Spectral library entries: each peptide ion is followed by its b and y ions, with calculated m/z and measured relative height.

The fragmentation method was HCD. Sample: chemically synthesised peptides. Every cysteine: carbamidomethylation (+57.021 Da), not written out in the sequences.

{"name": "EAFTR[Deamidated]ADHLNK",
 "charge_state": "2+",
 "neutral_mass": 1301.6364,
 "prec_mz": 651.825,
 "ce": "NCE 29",
 "mz_values": [147.1128, 201.0870, 261.1557, 374.2398, 478.2514, 511.2987, 551.7856, 587.3042, 626.3256, 697.3628, 854.4479, 955.4955, 1042.4952],
 "intensity_values": [57, 60, 43, 17, 12, 25, 49, 21, 23, 100, 19, 15, 19],
 "ann": ["y1", "b2", "y2", "y3", "y8++", "y4", "y9++", "y10++", "y5", "y6", "y7", "y8", "b9"]}

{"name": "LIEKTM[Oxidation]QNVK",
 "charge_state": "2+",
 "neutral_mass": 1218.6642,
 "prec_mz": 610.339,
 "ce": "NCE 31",
 "mz_values": [147.1128, 227.1754, 246.1812, 356.2180, 432.7340, 487.7524, 497.2553, 553.7974, 635.3181, 736.3658, 864.4608, 974.4976, 993.5034, 1106.5874],
 "intensity_values": [39, 75, 14, 16, 24, 12, 100, 58, 12, 49, 37, 17, 89, 9],
 "ann": ["y1", "b2", "y2", "b3", "y7++", "b8++", "y8++", "y9++", "y5", "y6", "y7", "b8", "y8", "y9"]}

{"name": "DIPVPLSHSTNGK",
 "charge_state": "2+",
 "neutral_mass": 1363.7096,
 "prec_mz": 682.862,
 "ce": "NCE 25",
 "mz_values": [229.1183, 326.1711, 425.2395, 470.7460, 506.2569, 568.8066, 625.3486, 643.3158, 730.3478, 843.4319, 940.4847, 1039.5531, 1136.6058],
 "intensity_values": [5, 12, 6, 38, 1, 100, 7, 1, 2, 1, 50, 3, 14],
 "ann": ["b2", "b3", "b4", "y9++", "y5", "y11++", "y12++", "y6", "y7", "y8", "y9", "y10", "y11"]}

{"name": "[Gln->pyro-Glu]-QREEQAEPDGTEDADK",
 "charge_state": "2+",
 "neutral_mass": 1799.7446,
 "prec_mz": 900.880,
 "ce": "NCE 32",
 "mz_values": [147.1128, 262.1397, 268.1404, 333.1768, 397.1830, 448.2038, 526.2256, 577.2464, 654.2842, 678.2941, 725.3213, 735.3156, 850.3425, 854.3639, 947.3953, 951.4166, 1066.4436, 1123.4651, 1147.4750, 1224.5127, 1353.5553, 1468.5823, 1539.6194, 1654.6464],
 "intensity_values": [24, 34, 5, 34, 3, 22, 12, 9, 14, 6, 15, 36, 8, 100, 48, 4, 44, 4, 3, 4, 8, 25, 7, 12],
 "ann": ["y1", "y2", "b2", "y3", "b3", "y4", "b4", "y5", "b5", "y6", "b6", "y7", "y8", "b7", "y9", "b8", "b9", "b10", "y11", "b11", "b12", "b13", "b14", "b15"]}

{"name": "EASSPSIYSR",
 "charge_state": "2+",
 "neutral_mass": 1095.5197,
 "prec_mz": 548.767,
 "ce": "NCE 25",
 "mz_values": [175.1190, 201.0870, 262.1510, 288.1190, 361.6952, 375.1510, 405.2112, 425.2143, 448.7273, 538.2984, 625.3304, 722.3832, 809.4152, 896.4472, 967.4843],
 "intensity_values": [2, 14, 8, 3, 59, 3, 11, 30, 2, 8, 13, 100, 14, 34, 2],
 "ann": ["y1", "b2", "y2", "b3", "y6++", "b4", "y7++", "y3", "y8++", "y4", "y5", "y6", "y7", "y8", "y9"]}

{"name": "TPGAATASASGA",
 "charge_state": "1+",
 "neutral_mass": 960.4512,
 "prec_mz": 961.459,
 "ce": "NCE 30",
 "mz_values": [199.1077, 256.1292, 305.1456, 327.1663, 398.2034, 499.2511, 635.2995, 657.3203, 763.3581, 860.4108, 872.4108],
 "intensity_values": [23, 27, 15, 100, 66, 82, 20, 61, 9, 53, 63],
 "ann": ["b2", "b3", "y4", "b4", "b5", "b6", "y8", "b8", "y10", "y11", "b11"]}

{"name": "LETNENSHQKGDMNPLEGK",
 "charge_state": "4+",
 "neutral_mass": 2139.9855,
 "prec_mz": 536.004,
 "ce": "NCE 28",
 "mz_values": [147.1128, 204.1343, 243.1339, 272.1605, 333.1768, 446.2609, 533.5670, 543.3137, 544.7739, 561.9300, 599.9443, 603.6126, 608.8032, 633.6269, 657.3566, 665.6339, 676.6411, 677.3051, 720.8486, 742.8254, 777.8701, 788.3971, 799.8468, 842.3914, 848.3732, 899.4128, 960.4455],
 "intensity_values": [4, 21, 35, 14, 8, 5, 1, 35, 3, 1, 11, 1, 4, 100, 5, 4, 22, 21, 6, 3, 11, 4, 6, 13, 5, 10, 7],
 "ann": ["y1", "y2", "b2", "y5++", "y3", "y4", "b14+++", "y5", "y10++", "y15+++", "y16+++", "b16+++", "y11++", "y17+++", "y6", "b18+++", "y18+++", "b12++", "y13++", "b13++", "y14++", "y7", "b14++", "y15++", "b15++", "y16++", "y9"]}

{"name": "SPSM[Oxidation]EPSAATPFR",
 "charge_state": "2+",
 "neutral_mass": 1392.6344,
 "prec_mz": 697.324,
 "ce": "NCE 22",
 "mz_values": [175.1190, 185.0921, 272.1241, 419.1595, 419.2401, 423.7271, 488.2484, 520.2878, 548.2021, 561.7661, 591.3250, 605.2820, 645.2549, 653.8085, 662.3621, 732.2869, 749.3940, 803.3240, 846.4468, 874.3611, 975.4894, 1122.5248, 1209.5569, 1219.5299],
 "intensity_values": [3, 10, 5, 13, 34, 1, 2, 13, 53, 5, 9, 28, 1, 33, 4, 2, 5, 4, 100, 9, 28, 7, 15, 1],
 "ann": ["y1", "b2", "b3", "b4", "y3", "y8++", "y9++", "y4", "b5", "y10++", "y5", "y11++", "b6", "y12++", "y6", "b7", "y7", "b8", "y8", "b9", "y9", "y10", "y11", "b12"]}

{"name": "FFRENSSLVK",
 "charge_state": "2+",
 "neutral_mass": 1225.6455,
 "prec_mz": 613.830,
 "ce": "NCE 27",
 "mz_values": [147.1128, 246.1812, 295.1441, 359.2653, 391.1850, 434.7010, 446.2973, 451.2452, 466.7616, 491.2431, 533.3293, 540.2958, 540.7773, 580.2878, 647.3723, 694.3307, 776.4149, 781.3628, 868.3948, 932.5160, 981.4789, 1080.5472],
 "intensity_values": [72, 43, 2, 5, 2, 8, 3, 4, 2, 12, 2, 3, 4, 3, 2, 3, 4, 3, 29, 2, 100, 76],
 "ann": ["y1", "y2", "b2", "y3", "b6++", "b7++", "y4", "b3", "y8++", "b8++", "y5", "y9++", "b9++", "b4", "y6", "b5", "y7", "b6", "b7", "y8", "b8", "b9"]}